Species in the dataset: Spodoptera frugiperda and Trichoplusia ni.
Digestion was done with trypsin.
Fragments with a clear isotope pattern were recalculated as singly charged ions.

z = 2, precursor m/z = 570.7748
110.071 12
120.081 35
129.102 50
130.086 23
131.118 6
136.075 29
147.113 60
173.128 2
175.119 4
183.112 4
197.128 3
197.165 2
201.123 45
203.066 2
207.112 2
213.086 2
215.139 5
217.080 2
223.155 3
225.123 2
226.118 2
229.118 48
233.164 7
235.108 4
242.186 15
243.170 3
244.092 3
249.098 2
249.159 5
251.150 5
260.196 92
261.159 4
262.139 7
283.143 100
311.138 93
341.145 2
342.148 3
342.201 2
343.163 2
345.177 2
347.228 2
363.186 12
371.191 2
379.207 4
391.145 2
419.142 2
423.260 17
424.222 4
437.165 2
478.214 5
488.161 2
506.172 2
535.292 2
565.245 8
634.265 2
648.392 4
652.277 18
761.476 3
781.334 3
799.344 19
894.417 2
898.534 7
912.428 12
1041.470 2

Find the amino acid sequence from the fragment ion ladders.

The precursor ion at m/z 570.7748 carries charge 2+, so its neutral mass is 1139.535 Da.

Reading from the C-terminal end, the y series starts at water plus a proton (19.018):
y1 147.113: +128.095 = K
y2 262.139: +115.026 = D
y3 363.186: +101.047 = T
y4 478.214: +115.028 = D
y5 565.245: +87.031 = S
y6 652.277: +87.032 = S
y7 799.344: +147.067 = F
y8 912.428: +113.084 = L/I
y9 1041.470: +129.042 = E
Remainder from the last y ion to MH+: 99.07 = V

With a proton (1.007) as the starting point, the b ladder from the N-terminus reads:
b2 229.118: +228.111 = perhaps D + L/I, or E + V, or M + P (order unknown)
b3 342.201: +113.083 = L/I

VEIFSSDTDK is the matched peptide, and its calculated mass is 1139.535 Da. The steps do not tell L from I, so the letters chosen there are not shown by the ladders.

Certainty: near certain, 99%
Identified fragments: 120.081: Imm-F; 129.102: y1-H2O; 130.086: y1-NH3; 147.113: y1; 201.123: a2; 229.118: b2; 262.139: y2; 342.201: b3; 345.177: y3-H2O; 363.186: y3; 391.145: internal SSDT; 419.142: internal SDTD; 437.165: internal FSSD; 478.214: y4; 565.245: y5; 634.265: y6-H2O; 652.277: y6; 781.334: y7-H2O; 799.344: y7; 894.417: y8-H2O; 912.428: y8; 1041.470: y9